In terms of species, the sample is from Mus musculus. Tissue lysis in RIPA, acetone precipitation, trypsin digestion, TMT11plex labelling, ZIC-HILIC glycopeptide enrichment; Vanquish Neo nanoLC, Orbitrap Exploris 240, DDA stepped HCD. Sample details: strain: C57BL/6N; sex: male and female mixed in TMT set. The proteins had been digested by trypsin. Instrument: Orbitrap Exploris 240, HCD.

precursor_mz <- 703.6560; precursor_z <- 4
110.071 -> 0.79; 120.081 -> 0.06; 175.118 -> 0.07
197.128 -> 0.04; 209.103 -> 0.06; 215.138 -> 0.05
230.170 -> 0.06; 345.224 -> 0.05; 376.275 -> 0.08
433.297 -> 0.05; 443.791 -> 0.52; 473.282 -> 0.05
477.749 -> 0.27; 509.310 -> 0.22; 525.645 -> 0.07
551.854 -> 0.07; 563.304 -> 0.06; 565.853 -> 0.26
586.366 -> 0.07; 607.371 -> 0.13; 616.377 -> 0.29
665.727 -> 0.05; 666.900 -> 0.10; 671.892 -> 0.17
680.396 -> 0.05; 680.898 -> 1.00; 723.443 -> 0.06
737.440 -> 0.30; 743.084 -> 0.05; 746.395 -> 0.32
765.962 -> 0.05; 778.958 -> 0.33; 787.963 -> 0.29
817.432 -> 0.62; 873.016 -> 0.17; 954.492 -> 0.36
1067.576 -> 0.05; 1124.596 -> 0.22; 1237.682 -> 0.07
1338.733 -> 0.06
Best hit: [TMT6plex]-K[TMT6plex]LADMLTEITLGLHAC[Carbamidomethyl]LQLGR - confident
Calculated monoisotopic mass: 2810.5916 Da
Explained intensity: 91%
Protein: Glutaryl-CoA dehydrogenase, mitochondrial (Gcdh, Q60759)
Position in protein: 335-355
Neutral mass: 2810.595 Da
Peaks accounted for: {"imm(H)": 110.071, "y1": 175.118, "internal-LT-H2O": 197.128, "internal-HA": 209.103, "internal-LT": 215.138, "intact tag": 230.170, "y3": 345.224, "b4^2": 443.791, "y4": 473.282, "y8^2": 477.749, "b5^2": 509.310, "b6^2": 565.853, "y5": 586.366, "b7-H2O^2": 607.371, "b7^2": 616.377, "b14^3": 665.727, "b8-H2O^2": 671.892, "b8^2": 680.898, "b9^2": 737.440, "y6": 746.395, "b10-H2O^2": 778.958, "b10^2": 787.963, "y7": 817.432, "b12^2": 873.016, "y8": 954.492, "y9": 1067.576, "y10": 1124.596, "y11": 1237.682, "y12": 1338.733}